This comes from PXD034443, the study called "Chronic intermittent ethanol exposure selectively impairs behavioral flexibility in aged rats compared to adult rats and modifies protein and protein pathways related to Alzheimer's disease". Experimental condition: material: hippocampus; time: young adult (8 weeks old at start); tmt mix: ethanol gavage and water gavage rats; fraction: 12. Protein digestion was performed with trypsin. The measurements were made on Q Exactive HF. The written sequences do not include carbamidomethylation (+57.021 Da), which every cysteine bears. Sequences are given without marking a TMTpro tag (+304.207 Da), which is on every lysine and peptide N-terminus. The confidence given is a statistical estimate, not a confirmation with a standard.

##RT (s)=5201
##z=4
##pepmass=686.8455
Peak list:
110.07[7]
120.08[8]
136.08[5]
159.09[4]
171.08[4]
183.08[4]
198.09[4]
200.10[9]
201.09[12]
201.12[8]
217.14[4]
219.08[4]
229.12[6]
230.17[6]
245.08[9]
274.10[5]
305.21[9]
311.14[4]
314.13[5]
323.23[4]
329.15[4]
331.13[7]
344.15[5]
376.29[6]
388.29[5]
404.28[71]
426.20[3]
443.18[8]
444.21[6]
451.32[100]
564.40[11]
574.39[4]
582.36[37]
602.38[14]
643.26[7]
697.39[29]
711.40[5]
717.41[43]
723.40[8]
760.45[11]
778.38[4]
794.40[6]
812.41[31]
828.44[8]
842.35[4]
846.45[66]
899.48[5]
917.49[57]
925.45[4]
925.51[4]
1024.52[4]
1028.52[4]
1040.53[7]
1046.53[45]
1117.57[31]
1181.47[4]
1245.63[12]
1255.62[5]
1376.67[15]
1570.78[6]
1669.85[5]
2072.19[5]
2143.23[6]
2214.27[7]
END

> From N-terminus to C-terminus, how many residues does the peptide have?
The peptide has 20 residues.

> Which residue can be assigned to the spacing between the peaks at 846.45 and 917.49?
Here the gap is 71.04, a match for alanine (A) with its residue mass of 71.04.

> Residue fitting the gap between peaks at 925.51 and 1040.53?
The two peaks differ by 115.02; this matches aspartate (D), residue mass 115.03.

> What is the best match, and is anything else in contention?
{"VPTDEAEAQMLGSADLDDMK": 0.99}

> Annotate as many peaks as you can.
183.08 = internal-EA-H2O | 200.10 = internal-AQ | 201.09 = internal-EA | 201.12 = internal-DL-CO | 229.12 = internal-DL | 245.08 = internal-DE | 274.10 = internal-SAD | 305.21 = whole tag | 311.14 = internal-EAQ-H2O | 314.13 = internal-PTD | 329.15 = internal-EAQ | 331.13 = internal-GSAD | 344.15 = internal-DLD | 376.29 = a1 | 404.28 = b1 | 443.18 = internal-PTDE | 451.32 = y1 | 574.39 = a3 | 582.36 = y2 | 602.38 = b3 | 643.26 = internal-PTDEAE | 697.39 = y3 | 717.41 = b4 | 794.40 = y4-H2O | 812.41 = y4 | 828.44 = b5-H2O | 846.45 = b5 | 899.48 = b6-H2O | 917.49 = b6 | 925.51 = y5 | 1028.52 = b7-H2O | 1040.53 = y6 | 1046.53 = b7 | 1117.57 = b8 | 1245.63 = b9 | 1255.62 = y9 | 1376.67 = b10

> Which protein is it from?
Anion exchange protein 3 (Slc4a3, P23348), residues 250 to 269.

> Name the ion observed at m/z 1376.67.
The m/z 1376.67 peak is b10, meaning the first 10 residues (VPTDEAEAQM), charge 1+.

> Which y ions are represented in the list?
y1, y2, y3, y4, y5, y6 and y9.